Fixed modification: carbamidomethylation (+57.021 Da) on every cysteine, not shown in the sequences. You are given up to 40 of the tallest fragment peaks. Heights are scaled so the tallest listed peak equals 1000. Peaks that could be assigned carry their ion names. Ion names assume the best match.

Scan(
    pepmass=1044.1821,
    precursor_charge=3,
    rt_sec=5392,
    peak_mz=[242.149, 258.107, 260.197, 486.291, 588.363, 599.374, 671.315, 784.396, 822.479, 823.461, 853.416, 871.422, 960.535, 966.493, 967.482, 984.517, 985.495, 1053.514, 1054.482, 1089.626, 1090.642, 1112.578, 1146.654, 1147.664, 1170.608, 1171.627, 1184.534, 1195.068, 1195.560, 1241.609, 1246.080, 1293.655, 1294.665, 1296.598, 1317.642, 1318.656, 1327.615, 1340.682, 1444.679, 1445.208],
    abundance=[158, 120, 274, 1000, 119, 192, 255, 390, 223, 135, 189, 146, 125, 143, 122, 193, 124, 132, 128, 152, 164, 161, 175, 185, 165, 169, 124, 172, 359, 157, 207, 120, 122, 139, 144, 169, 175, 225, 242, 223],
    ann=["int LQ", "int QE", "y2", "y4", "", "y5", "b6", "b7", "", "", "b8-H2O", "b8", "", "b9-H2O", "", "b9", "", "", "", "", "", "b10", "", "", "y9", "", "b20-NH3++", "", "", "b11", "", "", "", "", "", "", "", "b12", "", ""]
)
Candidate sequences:
* HYAADIISLQEVETDQFYNFFLPELK, fairly confident
Calculated mass: 3129.5335 Da; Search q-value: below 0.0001; Observed mass: 3129.524 Da; Stretches of unproven order: H1-I6, E13-F17, Y18-F21, P23-E24, L25-K26

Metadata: Source species: Nasonia vitripennis. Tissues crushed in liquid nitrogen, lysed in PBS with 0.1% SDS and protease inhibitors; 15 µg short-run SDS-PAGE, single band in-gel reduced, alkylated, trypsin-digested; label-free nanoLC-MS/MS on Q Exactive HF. Proteins were cut into peptides with trypsin. Note that the instrument was Q Exactive HF.